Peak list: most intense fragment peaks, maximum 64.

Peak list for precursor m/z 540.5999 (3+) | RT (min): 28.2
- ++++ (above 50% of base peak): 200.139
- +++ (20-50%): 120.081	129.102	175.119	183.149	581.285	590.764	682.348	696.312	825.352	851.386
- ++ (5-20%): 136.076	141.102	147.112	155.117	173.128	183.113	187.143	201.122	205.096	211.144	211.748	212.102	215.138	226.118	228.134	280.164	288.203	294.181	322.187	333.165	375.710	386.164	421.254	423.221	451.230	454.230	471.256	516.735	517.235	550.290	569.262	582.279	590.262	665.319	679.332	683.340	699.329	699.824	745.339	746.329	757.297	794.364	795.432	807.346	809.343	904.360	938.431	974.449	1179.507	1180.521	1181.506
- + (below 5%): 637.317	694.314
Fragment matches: y1 +R 175.119; y2 +F 322.187; y3 +V 421.254; y4 +C[Carbamidomethyl] 581.285; y5 +D 696.312; y6 +E 825.352; y7 +I 938.431; b4 471.256; b6 +PN 682.348; b7 +I 795.432; y6-H2O 807.346; y12-NH3²⁺ 745.339; b4-NH3 454.230; b5-H2O 550.290; b6-NH3 665.319; b6-NH3²⁺ 333.165; imm F 120.081
Plausible peptides:
- IKDNPNIEDC[Carbamidomethyl]VFR: secure
Mods: carbamidomethylation on C10
Precursor mass error: +0.3 ppm
Intensity explained: 34%
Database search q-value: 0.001
Measured neutral mass: 1618.778 Da
Residues the ladder does not order: I1-N4, P5-N6

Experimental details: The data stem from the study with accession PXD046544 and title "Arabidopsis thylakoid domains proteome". The analysed material came from Arabidopsis thaliana. The study maps the protein composition of thylakoid membrane domains (grana, grana margins or connecting domain, curvature, stroma lamellae) in Arabidopsis. Thylakoids were fractionated by digitonin solubilisation and differential centrifugation, and fractions were analysed by shotgun proteomics. The two runs here are a grana and a stroma lamellae fraction. Experimental condition: strain: Col-0; genotype: wild type; material: thylakoid grana fraction. The sample was digested using trypsin. MS2 spectra: HCD, acquired on Q Exactive.